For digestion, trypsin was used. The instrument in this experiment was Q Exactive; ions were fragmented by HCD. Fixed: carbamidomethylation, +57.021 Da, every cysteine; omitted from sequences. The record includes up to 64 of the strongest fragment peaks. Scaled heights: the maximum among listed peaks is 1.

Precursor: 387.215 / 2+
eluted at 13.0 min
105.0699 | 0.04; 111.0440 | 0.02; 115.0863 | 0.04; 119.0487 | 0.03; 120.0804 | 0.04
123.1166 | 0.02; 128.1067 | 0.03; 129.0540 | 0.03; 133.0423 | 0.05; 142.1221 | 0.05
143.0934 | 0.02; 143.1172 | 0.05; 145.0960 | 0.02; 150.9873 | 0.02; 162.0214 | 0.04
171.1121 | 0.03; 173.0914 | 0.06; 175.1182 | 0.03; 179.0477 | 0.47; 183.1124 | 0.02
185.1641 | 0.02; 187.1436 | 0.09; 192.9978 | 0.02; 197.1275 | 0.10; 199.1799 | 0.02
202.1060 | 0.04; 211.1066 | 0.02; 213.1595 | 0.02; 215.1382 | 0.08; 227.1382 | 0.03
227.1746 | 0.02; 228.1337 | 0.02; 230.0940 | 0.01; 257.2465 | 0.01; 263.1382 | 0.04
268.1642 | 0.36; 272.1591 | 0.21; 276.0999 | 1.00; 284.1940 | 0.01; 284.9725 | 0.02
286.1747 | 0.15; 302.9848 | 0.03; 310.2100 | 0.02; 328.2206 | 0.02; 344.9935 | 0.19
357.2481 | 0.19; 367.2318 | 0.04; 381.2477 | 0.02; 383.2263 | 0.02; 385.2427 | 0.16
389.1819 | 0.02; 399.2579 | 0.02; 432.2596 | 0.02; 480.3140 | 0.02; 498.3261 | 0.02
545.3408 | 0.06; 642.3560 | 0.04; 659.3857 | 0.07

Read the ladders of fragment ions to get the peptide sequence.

Neutral precursor mass: 772.415 Da, from m/z 387.215 at charge 2+.

With water plus a proton (19.018) as the starting point, the y ladder from the C-terminus reads:
y1 179.0477: +160.0299 = C(+57.02)
y2 276.0999: +97.0522 = P
y3 389.1819: +113.0820 = L/I
Going from the last y ion to the whole peptide (MH+): 384.24 = a stretch of undetermined residues

In the b series, reading runs from the N-terminus and begins at a proton (1.007):
b2 215.1382: +214.1309 = possibly L/I + T
b3 286.1747: +71.0365 = A
b4 385.2427: +99.0680 = V
b5 498.3261: +113.0834 = L/I
What remains between the final b ion and the whole peptide (MH+, less water)? 257.09 = possibly C(+57.02) + P, or E + Q

That gives [214.1309]AVLPC; these steps do not settle the rest. Each L may be isoleucine.

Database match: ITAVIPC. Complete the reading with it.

Gap 214.1309 -> IT (214.132)
The whole peptide comes to 772.415 Da, against 772.415 measured.

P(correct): 95%
Annotation:
y2	276.0999
y1	179.0477
b3-H2O	268.1642
internal-TAV	272.1591
a4	357.2481
b4	385.2427
b3	286.1747
b2-H2O	197.1275
a2	187.1436
b2	215.1382
internal-TA	173.0914
internal-AV-CO	143.1172
imm(C(cam))	133.0423
b4-H2O	367.2318
internal-AV	171.1121
internal-VI-CO	185.1641
internal-AVIP	381.2477
y3	389.1819
internal-TA-CO	145.0960
b5	498.3261
internal-VI	213.1595
b5-H2O	480.3140
internal-VIP	310.2100
internal-AVI	284.1940